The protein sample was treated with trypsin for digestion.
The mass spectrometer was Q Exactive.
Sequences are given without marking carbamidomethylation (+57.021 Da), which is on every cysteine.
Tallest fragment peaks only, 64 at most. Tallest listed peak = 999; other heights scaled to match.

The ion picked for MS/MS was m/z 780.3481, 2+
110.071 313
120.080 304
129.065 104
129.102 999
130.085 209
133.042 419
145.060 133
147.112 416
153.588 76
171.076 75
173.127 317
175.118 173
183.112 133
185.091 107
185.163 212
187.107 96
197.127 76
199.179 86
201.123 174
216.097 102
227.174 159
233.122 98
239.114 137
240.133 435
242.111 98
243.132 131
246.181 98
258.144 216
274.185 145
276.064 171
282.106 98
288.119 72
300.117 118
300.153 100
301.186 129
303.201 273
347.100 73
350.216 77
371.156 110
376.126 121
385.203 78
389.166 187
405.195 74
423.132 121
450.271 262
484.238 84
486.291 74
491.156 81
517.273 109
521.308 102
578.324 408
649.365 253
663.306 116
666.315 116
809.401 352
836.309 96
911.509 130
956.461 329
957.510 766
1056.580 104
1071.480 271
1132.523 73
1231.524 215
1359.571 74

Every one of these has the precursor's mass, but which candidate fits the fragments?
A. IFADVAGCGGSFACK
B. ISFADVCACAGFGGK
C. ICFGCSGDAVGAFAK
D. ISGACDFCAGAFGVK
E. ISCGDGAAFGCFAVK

ISGACDFCAGAFGVK, option D.

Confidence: confident
Assigned peaks: F immonium = 120.080 | internal-GA = 129.065 | y(1)-H2O = 129.102 | y(1)-NH3 = 130.085 | C(cam) immonium = 133.042 | internal-SG = 145.060 | y(1) = 147.112 | a(2) = 173.127 | b(2)-H2O = 183.112 | b(2) = 201.123 | internal-SGA = 216.097 | b(3)-H2O = 240.133 | y(2) = 246.181 | b(3) = 258.144 | internal-CD = 276.064 | y(3) = 303.201 | internal-ACD = 347.100 | internal-SGAC = 376.126 | y(8)^2+ = 405.195 | internal-CDF = 423.132 | y(4) = 450.271 | y(5) = 521.308 | y(6) = 578.324 | y(7) = 649.365 | y(8) = 809.401 | y(9) = 956.461 | y(10) = 1071.480 | y(11) = 1231.524 | y(13) = 1359.571